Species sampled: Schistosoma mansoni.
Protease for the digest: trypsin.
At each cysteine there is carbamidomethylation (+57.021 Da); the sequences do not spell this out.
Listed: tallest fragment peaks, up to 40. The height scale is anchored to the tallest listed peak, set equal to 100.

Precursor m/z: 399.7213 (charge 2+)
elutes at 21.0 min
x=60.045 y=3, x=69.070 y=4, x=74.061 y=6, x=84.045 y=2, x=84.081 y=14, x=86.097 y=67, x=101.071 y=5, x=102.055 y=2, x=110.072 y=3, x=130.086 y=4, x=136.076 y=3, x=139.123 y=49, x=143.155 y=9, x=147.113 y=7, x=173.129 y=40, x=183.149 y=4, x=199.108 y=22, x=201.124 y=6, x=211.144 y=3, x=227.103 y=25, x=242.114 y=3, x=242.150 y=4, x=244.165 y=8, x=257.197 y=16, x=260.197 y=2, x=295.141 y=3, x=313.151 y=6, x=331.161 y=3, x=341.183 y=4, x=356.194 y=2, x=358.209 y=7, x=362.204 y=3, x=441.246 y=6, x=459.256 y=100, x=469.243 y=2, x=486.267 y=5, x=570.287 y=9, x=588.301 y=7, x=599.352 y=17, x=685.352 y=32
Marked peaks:
- 147.11: y1 +K
- 362.20: y4 +GSA
- 459.26: y5 +P
- 588.30: y6 +E
- 685.35: y7 +P
- 211.14: b2 +IP
- 130.09: y1-17
- 201.12: y2-17
- 441.25: y5-18
- 570.29: y6-18
- 183.15: a2
- 199.11: internal PE-28
- 227.10: internal PE
- 242.11: internal PGS
- 313.15: internal PGSA
- 60.05: imm S
- 84.05: imm E-18
- 84.08: imm K-17
- 86.10: imm L/I
- 102.06: imm E
Assignment: IPEPGSAK
Match confidence: 0.99
Modifications: none; Formula: C35H59N9O12; Monoisotopic mass: 797.4283 Da; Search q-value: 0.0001; Neutral mass: 797.428 Da